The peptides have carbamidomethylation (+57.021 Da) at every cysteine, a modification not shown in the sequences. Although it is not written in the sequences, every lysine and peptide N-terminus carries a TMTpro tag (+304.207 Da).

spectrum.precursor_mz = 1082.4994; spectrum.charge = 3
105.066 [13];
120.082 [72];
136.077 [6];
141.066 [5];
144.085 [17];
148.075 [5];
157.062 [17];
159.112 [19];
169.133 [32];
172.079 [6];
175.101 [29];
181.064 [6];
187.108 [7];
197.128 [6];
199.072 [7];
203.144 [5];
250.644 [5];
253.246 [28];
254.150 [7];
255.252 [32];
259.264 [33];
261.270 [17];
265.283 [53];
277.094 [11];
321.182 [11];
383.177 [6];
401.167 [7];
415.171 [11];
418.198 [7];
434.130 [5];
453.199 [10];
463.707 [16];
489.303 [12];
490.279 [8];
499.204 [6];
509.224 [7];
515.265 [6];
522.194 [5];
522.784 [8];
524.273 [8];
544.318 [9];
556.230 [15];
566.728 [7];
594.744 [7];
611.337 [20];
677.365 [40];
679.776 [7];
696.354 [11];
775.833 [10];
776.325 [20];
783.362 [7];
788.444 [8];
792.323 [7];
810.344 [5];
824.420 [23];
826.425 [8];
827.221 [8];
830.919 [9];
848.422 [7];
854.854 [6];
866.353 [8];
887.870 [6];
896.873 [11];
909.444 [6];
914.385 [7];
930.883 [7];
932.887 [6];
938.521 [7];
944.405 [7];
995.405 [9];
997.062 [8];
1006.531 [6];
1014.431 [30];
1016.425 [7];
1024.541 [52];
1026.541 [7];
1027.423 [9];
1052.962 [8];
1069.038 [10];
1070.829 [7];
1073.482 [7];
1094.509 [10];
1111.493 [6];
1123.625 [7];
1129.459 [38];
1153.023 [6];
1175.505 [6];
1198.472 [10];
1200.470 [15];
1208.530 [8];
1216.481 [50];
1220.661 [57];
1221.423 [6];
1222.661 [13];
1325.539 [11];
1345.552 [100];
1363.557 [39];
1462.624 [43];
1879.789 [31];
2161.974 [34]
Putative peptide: SCGSSCADSFVSSSSSQPVSIFSTSQVR
Assignment confidence: good
PTMs: only the fixed ones | Cleavages seen: 9 of 27 | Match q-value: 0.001 | Organism: Cricetulus griseus | Neutral mass: 3244.476 Da | Order not fixed by the main ion series: S1-S5, C6-A7, S12-Q17, P18-V19, S20-I21, F22-R28
Explained peaks:
y7	824.420
y9	1024.541
y11	1220.661
b5	783.362
b7	1014.431
b8	1129.459
b9	1216.481
b10	1363.557
b11	1462.624
y9-H2O	1006.531
b9-H2O	1198.472
b10-H2O	1345.552
b16-H2O	1879.789
internal-VS-CO	159.112
internal-PV-CO	169.133
internal-VS	187.108
internal-PV	197.128
F immonium	120.082

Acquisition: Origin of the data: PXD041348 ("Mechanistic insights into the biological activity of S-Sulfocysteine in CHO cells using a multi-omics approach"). The sample originates from Cricetulus griseus. The protease here was trypsin. Acquisition instrument: timsTOF Pro.